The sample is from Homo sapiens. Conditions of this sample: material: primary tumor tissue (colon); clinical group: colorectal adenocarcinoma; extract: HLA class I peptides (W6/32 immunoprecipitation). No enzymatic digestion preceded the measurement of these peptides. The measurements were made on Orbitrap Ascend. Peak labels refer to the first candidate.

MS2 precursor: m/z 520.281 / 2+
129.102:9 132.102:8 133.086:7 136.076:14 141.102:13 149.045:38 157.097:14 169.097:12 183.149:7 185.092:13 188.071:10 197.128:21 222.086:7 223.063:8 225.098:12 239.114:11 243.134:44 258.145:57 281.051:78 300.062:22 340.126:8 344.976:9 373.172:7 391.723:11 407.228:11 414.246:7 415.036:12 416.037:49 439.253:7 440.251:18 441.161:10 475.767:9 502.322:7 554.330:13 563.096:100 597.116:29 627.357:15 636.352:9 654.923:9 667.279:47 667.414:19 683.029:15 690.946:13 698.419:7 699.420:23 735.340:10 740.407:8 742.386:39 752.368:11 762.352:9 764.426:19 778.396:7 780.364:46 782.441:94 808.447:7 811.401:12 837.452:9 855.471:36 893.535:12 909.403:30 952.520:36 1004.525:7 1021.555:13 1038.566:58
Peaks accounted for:
258.15  y3
742.39  y7
952.52  y9
855.47  y8
627.36  y6
157.10  a2
185.09  b2
837.45  y8-H2O
414.25  y4
Sequence: SPLDNVRPAA 0.99
Modified residues: none; Molecular formula: C44H74N14O15; Calculated mass: 1038.5458 Da; Intensity explained: 17%; Protein match: Nidogen-2 (NID2, Q14112); Protein positions: 274-283; Organism: Homo sapiens